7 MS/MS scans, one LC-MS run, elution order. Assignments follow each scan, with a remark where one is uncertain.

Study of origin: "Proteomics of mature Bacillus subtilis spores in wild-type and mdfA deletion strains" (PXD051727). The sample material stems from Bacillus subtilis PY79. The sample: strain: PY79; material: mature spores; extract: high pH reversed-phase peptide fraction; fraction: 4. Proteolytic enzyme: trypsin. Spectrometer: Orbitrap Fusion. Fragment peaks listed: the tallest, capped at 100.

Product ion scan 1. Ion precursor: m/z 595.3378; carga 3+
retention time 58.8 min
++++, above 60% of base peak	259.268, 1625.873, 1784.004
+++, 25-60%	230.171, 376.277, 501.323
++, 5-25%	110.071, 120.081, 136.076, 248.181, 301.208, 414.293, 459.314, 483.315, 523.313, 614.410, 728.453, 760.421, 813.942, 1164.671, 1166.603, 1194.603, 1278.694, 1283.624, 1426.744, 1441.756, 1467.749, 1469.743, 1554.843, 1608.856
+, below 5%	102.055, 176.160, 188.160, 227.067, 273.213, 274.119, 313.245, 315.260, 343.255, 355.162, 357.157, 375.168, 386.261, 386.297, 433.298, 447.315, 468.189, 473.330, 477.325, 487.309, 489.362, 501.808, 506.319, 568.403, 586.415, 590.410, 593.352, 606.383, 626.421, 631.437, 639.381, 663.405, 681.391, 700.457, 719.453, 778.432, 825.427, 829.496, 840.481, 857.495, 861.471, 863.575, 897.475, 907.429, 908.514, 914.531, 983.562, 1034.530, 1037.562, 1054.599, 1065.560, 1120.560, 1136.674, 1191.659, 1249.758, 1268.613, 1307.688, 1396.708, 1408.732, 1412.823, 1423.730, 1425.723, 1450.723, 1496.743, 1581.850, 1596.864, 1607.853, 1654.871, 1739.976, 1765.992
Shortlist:
1. (+229.16)-LYSHAIEEITK(+229.16) with a sodium ion in place of a proton (+21.982 Da); the site is not settled, probable, 90%
Precursor neutral mass: 1782.992 Da
Fragment annotation: 102.06: E immonium, 110.07: H immonium, 136.08: Y immonium, 230.17: tag ion, 315.26: a_1, 343.26: b_1, 376.28: y_1, 459.31: y_2-H2O, 477.33: y_2, 506.32: b_2, 590.41: y_3, 593.35: b_3, 719.45: y_4, 914.53: b_6, 983.56: y_6, 1037.56: a_7, 1054.60: y_7, 1065.56: b_7, 1166.60: a_8, 1191.66: y_8, 1194.60: b_8, 1278.69: y_9, 1307.69: b_9, 1408.73: b_10, 1441.76: y_10, 1784.00: parent

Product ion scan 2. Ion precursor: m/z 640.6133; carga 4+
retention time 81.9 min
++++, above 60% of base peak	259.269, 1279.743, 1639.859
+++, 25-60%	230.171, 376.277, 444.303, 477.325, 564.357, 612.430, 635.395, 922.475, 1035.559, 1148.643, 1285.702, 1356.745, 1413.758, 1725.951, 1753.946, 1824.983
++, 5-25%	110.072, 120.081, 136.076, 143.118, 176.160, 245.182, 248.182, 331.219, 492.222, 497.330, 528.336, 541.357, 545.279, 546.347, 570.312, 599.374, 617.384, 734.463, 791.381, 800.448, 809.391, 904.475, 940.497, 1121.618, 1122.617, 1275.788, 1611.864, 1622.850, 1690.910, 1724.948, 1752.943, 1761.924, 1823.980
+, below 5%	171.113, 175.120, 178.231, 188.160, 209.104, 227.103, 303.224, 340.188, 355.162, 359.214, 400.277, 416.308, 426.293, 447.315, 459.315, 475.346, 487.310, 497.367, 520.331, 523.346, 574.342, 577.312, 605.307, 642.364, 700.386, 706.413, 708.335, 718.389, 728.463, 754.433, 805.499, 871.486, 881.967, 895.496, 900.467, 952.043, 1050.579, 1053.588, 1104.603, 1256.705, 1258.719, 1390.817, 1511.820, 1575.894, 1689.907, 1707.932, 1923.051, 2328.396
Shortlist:
1. (+229.16)-EADYTLLLHAGPEIAVASTK(+229.16) isolated at M+2, confident, 99%
Precursor neutral mass: 2558.424 Da (M+2 peak); Residues whose order the peaks leave open: A2-D3, Y4-T5, P12-E13
Fragment annotation: 110.07: H immonium, 136.08: Y immonium, 143.12: internal-AV-CO, 171.11: internal-AV, 209.10: internal-HA, 227.10: internal-PE, 230.17: tag ion, 331.22: a_1, 340.19: internal-PEI, 355.16: internal-AGPE, 359.21: b_1, 376.28: y_1, 459.32: y_2-H2O, 477.33: y_2, 545.28: b_3, 546.35: y_3-H2O, 564.36: y_3, 617.38: y_4-H2O, 635.40: y_4, 734.46: y_5, 791.38: b_5-H2O, 805.50: y_6, 809.39: b_5, 922.48: b_6, 1035.56: b_7, 1148.64: b_8, 1285.70: b_9, 1356.75: b_10, 1413.76: b_11, 1611.86: a_13, 1639.86: b_13, 1724.95: a_14, 1725.95: a_14 iso1, 1752.94: b_14, 1753.95: b_14 iso1, 1823.98: b_15, 1824.98: b_15 iso1, 1923.05: b_16

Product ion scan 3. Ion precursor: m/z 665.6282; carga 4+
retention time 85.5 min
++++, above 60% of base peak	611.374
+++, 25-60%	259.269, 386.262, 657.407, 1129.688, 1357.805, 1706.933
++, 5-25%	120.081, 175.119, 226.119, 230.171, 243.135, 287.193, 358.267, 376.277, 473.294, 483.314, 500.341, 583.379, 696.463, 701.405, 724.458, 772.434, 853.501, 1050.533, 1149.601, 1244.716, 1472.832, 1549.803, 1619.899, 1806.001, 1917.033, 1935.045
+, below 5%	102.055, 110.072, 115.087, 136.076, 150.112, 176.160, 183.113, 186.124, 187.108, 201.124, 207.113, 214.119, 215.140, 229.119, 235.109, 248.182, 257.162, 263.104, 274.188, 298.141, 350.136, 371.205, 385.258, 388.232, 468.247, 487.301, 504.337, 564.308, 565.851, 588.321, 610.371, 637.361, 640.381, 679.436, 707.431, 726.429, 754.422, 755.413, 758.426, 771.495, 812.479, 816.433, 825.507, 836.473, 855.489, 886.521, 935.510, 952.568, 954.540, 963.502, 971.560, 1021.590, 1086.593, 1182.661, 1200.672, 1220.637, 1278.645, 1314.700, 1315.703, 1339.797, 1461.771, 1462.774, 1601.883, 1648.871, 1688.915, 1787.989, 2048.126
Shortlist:
1. (+229.16)-GVPQIEVSFDIDK(+229.16)N(+0.98)GIVNVR isolated at M+1, probable, 90%
Precursor neutral mass: 2658.484 Da (M+1 peak); Residues whose order the peaks leave open: G15-I16
Fragment annotation: 102.06: E immonium, 120.08: F immonium, 175.12: y_1, 186.12: internal-VN-CO, 187.11: internal-VS, 201.12: internal-EV-CO, 207.11: internal-SF-CO, 214.12: internal-VN, 215.14: internal-IE-CO, 226.12: internal-PQ, 229.12: internal-EV, 230.17: tag ion, 235.11: internal-SF, 243.14: internal-IE, 257.16: y_2-NH3, 263.10: internal-FD, 274.19: y_2, 287.19: b_1, 350.14: internal-SFD, 358.27: a_2, 371.21: y_3-NH3, 386.26: b_2, 388.23: y_3, 468.25: internal-PQIE, 473.29: internal-DK(+229.16), 483.31: b_3, 487.30: y_4, 583.38: a_4, 588.32: internal-DK(+229.16)N(+0.98), 611.37: b_4, 640.38: y_6-NH3, 657.41: y_6, 696.46: a_5, 701.41: internal-DIDK(+229.16), 707.43: b_5-NH3, 724.46: b_5, 755.41: y_7-NH3, 772.43: y_7, 825.51: a_6, 836.47: b_6-NH3, 853.50: b_6, 952.57: b_7, 1021.59: b_8-H2O, 1129.69: y_8, 1244.72: y_9, 1339.80: y_10-H2O, 1357.81: y_10, 1472.83: y_11, 1601.88: y_12-H2O, 1619.90: y_12, 1688.92: y_13-H2O, 1706.93: y_13, 1787.99: y_14-H2O, 1806.00: y_14, 1917.03: y_15-H2O, 1935.05: y_15, 2048.13: y_16

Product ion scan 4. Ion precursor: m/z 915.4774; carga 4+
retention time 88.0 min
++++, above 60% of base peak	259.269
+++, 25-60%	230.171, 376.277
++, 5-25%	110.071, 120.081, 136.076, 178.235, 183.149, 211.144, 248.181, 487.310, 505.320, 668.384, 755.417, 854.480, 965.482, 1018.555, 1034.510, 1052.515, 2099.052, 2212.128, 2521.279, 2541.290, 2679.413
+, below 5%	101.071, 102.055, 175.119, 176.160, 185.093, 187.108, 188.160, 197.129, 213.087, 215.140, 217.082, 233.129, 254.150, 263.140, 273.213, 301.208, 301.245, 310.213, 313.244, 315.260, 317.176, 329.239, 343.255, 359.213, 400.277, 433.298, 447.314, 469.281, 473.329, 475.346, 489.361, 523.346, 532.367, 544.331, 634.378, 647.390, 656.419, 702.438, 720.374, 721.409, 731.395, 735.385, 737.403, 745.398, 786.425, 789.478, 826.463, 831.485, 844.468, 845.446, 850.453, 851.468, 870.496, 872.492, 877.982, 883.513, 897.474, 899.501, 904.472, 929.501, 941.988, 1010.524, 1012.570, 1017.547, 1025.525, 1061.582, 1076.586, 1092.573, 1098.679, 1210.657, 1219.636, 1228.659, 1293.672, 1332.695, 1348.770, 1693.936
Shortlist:
1. (+229.16)-AVSFSEDSPYPK(+229.16)DSELLTDVYVSYEK(+229.16) isolated at M+3, confident, 99%
Precursor neutral mass: 3657.880 Da (M+3 peak); Residues whose order the peaks leave open: P9-L17, T18-V20
Fragment annotation: 102.06: E immonium, 120.08: F immonium, 136.08: Y immonium, 230.17: tag ion, 273.21: a_1, 301.21: b_1, 376.28: y_1, 400.28: b_2, 487.31: b_3, 505.32: y_2, 634.38: b_4, 668.38: y_3, 721.41: b_5, 737.40: y_4-H2O, 755.42: y_4, 786.43: internal-PK(+229.16)DSE, 850.45: b_6, 854.48: y_5, 899.50: internal-PK(+229.16)DSEL, 965.48: b_7, 1017.55: y_6, 1018.56: y_6 iso1, 1034.51: b_8-H2O, 1052.52: b_8, 1332.70: y_9

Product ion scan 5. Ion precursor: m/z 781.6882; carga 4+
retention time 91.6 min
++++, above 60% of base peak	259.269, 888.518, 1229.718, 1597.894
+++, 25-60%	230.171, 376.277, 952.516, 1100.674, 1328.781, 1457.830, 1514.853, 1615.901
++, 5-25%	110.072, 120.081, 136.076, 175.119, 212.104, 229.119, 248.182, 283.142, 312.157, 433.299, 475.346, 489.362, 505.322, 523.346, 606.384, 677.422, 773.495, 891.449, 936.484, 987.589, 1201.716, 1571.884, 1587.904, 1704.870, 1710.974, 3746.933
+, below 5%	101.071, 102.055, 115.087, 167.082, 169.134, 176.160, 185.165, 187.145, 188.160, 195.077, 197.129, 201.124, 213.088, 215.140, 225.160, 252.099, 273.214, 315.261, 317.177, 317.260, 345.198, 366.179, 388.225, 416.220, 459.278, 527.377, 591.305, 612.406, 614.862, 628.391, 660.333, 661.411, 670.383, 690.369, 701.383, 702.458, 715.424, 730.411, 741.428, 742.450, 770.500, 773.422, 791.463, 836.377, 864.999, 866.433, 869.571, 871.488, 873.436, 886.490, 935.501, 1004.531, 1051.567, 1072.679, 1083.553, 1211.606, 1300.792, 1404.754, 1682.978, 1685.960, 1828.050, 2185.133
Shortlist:
1. (+229.16)-AK(+229.16)DDVIEVEGTIVETLPNAM(+15.99)FK(+229.16) isolated at M+1, confident, 99%
Precursor neutral mass: 3122.724 Da (M+1 peak); Residues whose order the peaks leave open: A1-D3, E14-L16, P17-A19
Fragment annotation: 102.06: E immonium, 120.08: F immonium, 187.15: internal-TI-CO, 197.13: internal-TI-H2O, 201.12: internal-EV-CO, 212.10: internal-PN, 215.14: internal-TI, 229.12: internal-EV, 230.17: tag ion, 273.21: a_1, 283.14: internal-PNA, 376.28: y_1, 523.35: y_2, 606.38: y_3-CH4SO, 670.38: y_3, 677.42: y_4-CH4SO, 773.50: b_3, 791.46: y_5-CH4SO, 865.00: b_12++, 871.49: b_4-NH3, 888.52: b_4, 952.52: y_6, 987.59: b_5, 1072.68: a_6, 1100.67: b_6, 1201.72: a_7, 1229.72: b_7, 1300.79: a_8, 1328.78: b_8, 1457.83: b_9, 1514.85: b_10, 1587.90: a_11, 1597.89: b_11-H2O, 1615.90: b_11, 1710.97: b_12-H2O, 1828.05: b_13

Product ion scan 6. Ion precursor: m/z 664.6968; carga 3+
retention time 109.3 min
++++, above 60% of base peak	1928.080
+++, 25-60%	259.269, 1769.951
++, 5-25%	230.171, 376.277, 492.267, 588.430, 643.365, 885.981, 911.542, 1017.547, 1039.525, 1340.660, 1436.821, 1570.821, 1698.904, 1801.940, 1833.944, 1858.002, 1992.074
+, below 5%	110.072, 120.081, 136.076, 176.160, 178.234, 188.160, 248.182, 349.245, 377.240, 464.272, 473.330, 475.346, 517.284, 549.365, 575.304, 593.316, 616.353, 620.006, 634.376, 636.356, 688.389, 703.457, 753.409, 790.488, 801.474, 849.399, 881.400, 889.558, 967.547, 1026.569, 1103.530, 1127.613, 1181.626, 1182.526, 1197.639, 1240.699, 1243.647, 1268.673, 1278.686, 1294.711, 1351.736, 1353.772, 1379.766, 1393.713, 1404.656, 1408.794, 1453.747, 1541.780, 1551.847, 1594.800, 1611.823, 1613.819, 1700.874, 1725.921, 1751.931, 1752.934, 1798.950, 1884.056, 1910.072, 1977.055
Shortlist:
1. (+229.16)-FDM(+15.99)LLTDVSDIVK(+229.16) with a sodium ion in place of a proton (+21.982 Da); the site is not settled, possible, 40%
2. something unlisted, possible, 60%
Precursor neutral mass: 1991.069 Da
Fragment annotation: 120.08: F immonium, 230.17: tag ion, 349.25: a_1, 376.28: y_1, 377.24: b_1, 464.27: a_2, 475.35: y_2, 492.27: b_2, 575.30: b_3-CH4SO, 588.43: y_3, 643.37: parent-CH4SO+++, 688.39: b_4-CH4SO, 703.46: y_4, 790.49: y_5, 801.47: b_5-CH4SO, 889.56: y_6, 1026.57: y_7, 1039.53: b_7-CH4SO, 1103.53: b_7, 1127.61: y_8, 1240.70: y_9, 1340.66: b_10-CH4SO, 1353.77: y_10, 1404.66: b_10, 1436.82: y_11-CH4SO, 1453.75: b_11-CH4SO, 1551.85: y_12-CH4SO, 1992.07: parent

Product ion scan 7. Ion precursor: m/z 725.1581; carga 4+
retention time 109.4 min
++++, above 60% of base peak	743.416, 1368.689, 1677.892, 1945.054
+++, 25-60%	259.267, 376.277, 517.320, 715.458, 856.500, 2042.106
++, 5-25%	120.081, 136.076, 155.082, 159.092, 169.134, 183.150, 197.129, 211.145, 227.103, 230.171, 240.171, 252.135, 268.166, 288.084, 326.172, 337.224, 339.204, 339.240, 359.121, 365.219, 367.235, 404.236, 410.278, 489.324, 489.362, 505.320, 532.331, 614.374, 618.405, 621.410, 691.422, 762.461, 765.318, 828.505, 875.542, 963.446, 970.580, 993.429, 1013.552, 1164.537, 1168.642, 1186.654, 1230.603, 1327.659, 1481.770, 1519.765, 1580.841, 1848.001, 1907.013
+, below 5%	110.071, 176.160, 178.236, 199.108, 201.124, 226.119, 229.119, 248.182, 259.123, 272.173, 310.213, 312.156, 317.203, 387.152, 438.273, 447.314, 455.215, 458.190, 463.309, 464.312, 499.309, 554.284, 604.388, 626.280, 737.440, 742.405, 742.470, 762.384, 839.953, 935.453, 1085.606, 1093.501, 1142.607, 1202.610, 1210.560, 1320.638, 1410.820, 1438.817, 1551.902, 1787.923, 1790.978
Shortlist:
1. (+229.16)-SSLPELPPGLPVIPEEFEPELK(+229.16) and a sodium ion in place of a proton (+21.982 Da), position not fixed by the fragments, probable, 90%
Precursor neutral mass: 2896.603 Da
Fragment annotation: 120.08: F immonium, 155.08: internal-PG, 169.13: internal-PV-CO, 183.15: internal-LP-CO, 197.13: internal-PV, 199.11: internal-PE-CO, 201.12: internal-SL, 211.15: internal-LP, 227.10: internal-PE, 230.17: tag ion, 252.14: internal-PPG, 268.17: internal-PGL, 310.21: internal-LPV, 317.20: b_1, 365.22: internal-LPPG, 367.24: internal-GLPV, 376.28: y_1, 404.24: b_2, 489.32: a_3, 489.36: y_2, 499.31: b_3-H2O, 517.32: b_3, 614.37: b_4, 618.41: y_3, 715.46: y_4, 743.42: b_5, 828.51: a_6, 856.50: b_6, 1368.69: y_9, 1481.77: y_10, 1580.84: y_11, 1677.89: y_12, 1790.98: y_13, 1848.00: y_14, 1945.05: y_15, 2042.11: y_16